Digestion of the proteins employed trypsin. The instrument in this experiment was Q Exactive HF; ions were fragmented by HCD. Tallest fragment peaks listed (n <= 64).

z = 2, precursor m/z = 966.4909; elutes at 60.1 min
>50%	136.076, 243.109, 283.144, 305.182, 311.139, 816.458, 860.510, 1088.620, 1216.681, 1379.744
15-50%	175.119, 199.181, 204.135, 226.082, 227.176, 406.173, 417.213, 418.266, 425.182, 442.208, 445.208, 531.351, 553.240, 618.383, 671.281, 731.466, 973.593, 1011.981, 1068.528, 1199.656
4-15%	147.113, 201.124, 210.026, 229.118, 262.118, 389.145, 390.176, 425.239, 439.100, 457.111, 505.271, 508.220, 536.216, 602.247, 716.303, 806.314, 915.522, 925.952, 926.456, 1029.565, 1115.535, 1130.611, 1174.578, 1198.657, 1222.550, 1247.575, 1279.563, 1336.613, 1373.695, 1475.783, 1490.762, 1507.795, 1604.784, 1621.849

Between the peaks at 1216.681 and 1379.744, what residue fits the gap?
Spacing 163.063 -> tyrosine (Y), residue mass 163.063.

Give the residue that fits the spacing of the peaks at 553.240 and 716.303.
The interval measures 163.063 and matches tyrosine (Y), residue mass 163.063.

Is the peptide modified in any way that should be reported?
Modifications to report: none.

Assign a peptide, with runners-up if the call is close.
YFNQYQDIELSLLTGK
Assignment confidence: 0.99

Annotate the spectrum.
136.076 → immonium Y
147.113 → y1+
199.181 → internal LL-CO
201.124 → internal LS
204.135 → y2+
227.176 → internal LL
229.118 → internal DI
243.109 → internal NQ
262.118 → internal FN
283.144 → a2+
305.182 → y3+
311.139 → b2+
390.176 → internal FNQ
406.173 → internal NQY
418.266 → y4+
425.182 → b3+
531.351 → y5+
536.216 → b4-NH3+
553.240 → b4+
618.383 → y6+
716.303 → b5+
731.466 → y7+
860.510 → y8+
973.593 → y9+
1088.620 → y10+
1199.656 → y11-NH3+
1216.681 → y11+
1379.744 → y12+
1490.762 → y13-NH3+
1507.795 → y13+
1621.849 → y14+

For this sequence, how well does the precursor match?
-0.2 ppm, based on a calculated m/z of 966.4911.